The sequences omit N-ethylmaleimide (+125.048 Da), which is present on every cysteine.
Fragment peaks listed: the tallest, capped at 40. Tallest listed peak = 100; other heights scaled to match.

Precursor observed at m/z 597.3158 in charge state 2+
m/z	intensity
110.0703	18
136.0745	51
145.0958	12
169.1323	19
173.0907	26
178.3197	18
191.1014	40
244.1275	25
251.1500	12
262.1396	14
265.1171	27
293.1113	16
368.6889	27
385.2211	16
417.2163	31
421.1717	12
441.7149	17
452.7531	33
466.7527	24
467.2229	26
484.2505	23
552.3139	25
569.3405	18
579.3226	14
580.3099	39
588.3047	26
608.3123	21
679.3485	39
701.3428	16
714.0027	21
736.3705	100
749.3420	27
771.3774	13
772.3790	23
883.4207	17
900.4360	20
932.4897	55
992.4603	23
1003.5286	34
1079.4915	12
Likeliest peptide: HLQTQAGPVATA (0.99)
Mods: none
Precursor error: -2.5 ppm
Matched intensity: 48%
Bond coverage: 7 of 11
Neutral mass: 1192.617 Da
Peak annotations:
110.0703	18	imm H
136.0745	51	unknown
145.0958	12	unknown
169.1323	19	unknown
173.0907	26	y2-H2O
178.3197	18	unknown
191.1014	40	y2
244.1275	25	y3-H2O
251.1500	12	b2
262.1396	14	y3
265.1171	27	unknown
293.1113	16	unknown
368.6889	27	b7 2+
385.2211	16	unknown
417.2163	31	b8 2+
421.1717	12	unknown
441.7149	17	unknown
452.7531	33	unknown
466.7527	24	b9 2+
467.2229	26	unknown
484.2505	23	unknown
552.3139	25	unknown
569.3405	18	unknown
579.3226	14	unknown
580.3099	39	unknown
588.3047	26	precursor-H2O 2+
608.3123	21	b5
679.3485	39	b6
701.3428	16	unknown
714.0027	21	unknown
736.3705	100	b7
749.3420	27	unknown
771.3774	13	unknown
772.3790	23	unknown
883.4207	17	unknown
900.4360	20	unknown
932.4897	55	b9
992.4603	23	unknown
1003.5286	34	b10
1079.4915	12	unknown

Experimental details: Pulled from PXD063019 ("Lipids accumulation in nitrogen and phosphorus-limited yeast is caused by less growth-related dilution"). Species listed for the study: Yarrowia lipolytica and Rhodotorula toruloides. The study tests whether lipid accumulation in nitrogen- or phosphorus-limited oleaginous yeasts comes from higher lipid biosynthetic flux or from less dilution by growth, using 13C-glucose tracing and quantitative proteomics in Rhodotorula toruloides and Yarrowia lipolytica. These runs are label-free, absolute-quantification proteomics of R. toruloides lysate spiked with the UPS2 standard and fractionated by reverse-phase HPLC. Conditions of this sample: strain: IFO0880; material: cells; method: label-free data-dependent acquisition, Orbitrap Fusion Lumos. Proteins were cut into peptides with trypsin. Fragmentation | HCD.